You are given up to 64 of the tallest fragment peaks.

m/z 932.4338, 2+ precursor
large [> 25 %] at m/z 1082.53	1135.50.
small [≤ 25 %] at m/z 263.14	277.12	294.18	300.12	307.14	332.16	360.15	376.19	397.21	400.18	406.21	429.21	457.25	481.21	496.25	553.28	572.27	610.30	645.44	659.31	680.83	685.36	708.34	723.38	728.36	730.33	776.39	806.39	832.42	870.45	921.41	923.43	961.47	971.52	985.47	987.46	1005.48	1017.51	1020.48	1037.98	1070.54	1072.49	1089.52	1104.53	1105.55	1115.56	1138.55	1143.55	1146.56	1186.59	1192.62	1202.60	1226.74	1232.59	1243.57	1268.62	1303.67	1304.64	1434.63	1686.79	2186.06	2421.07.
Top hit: NGEEMTLQEFIDYFK
How sure: 90%
Other candidates: -
Modifications: none
Chemical formula: C84H122N18O28S
Monoisotopic mass: 1862.8397 Da
Intensity explained: 19%
Bond coverage: 9 of 14
Protein match: E1 ubiquitin-activating enzyme (NEMVEDRAFT_v1g129964, A7SSG6)
Species: Nematostella vectensis
Precursor neutral mass: 1862.853 Da
Assigned peaks: 294.18 (y2); 457.25 (y3); 572.27 (y4); 685.36 (y5); 832.42 (y6); 961.47 (y7); 1089.52 (y8); 1202.60 (y9); 1303.67 (y10); 1072.49 (y8-NH3); 923.43 (parent-H2O(2+))

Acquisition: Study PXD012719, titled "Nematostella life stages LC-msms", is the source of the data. The sample comes from Nematostella vectensis. The digest was prepared with trypsin. The mass spectrometer was Q Exactive. Multiply charged fragments may be listed at their singly charged m/z, since the data were charge-deconvoluted.